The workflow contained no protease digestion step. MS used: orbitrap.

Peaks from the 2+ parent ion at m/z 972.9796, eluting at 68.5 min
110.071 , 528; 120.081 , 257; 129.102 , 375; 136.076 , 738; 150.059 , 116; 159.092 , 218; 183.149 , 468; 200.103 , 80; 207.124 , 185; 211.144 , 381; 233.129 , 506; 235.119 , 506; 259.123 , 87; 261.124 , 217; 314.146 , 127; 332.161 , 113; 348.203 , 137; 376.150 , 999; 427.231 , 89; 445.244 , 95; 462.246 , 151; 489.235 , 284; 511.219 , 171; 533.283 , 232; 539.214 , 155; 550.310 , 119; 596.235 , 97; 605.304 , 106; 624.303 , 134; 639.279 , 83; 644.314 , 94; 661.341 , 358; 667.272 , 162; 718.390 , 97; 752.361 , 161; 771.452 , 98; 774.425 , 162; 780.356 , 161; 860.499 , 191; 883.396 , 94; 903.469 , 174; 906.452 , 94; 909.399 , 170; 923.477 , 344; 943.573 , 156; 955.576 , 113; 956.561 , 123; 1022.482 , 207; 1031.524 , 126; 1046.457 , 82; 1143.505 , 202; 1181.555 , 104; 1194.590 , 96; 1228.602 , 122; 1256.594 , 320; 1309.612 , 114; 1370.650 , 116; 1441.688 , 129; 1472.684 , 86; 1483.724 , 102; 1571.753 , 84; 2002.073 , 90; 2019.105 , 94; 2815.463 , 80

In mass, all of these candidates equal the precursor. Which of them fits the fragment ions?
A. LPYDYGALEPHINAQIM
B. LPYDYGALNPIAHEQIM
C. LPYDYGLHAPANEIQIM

The answer is LPYDYGALEPHINAQIM, option A. Matching b and y ions: 9 for A, 5 for B and 5 for C.

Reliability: 95%
Fragment ions: int PYD (376.150) | Y immonium (136.076) | H immonium (110.071) | a2+ (183.149) | b2+ (211.144) | int PHINAQ (661.341) | y8+ (923.477) | b11+ (1256.594) | b4+ (489.235) | int PHINA (533.283) | b9+ (1022.482) | int PYDYGA (667.272) | a7+ (752.361) | b7+ (780.356) | int PYDY (539.214) | int PHIN (462.246) | int PHI (348.203) | int NAQ (314.146) | a11+ (1228.602) | y1+ (150.059) | b13+ (1483.724) | int PYDYG (596.235) | y8-NH3+ (906.452) | int INAQ (427.231) | y14+ (1571.753)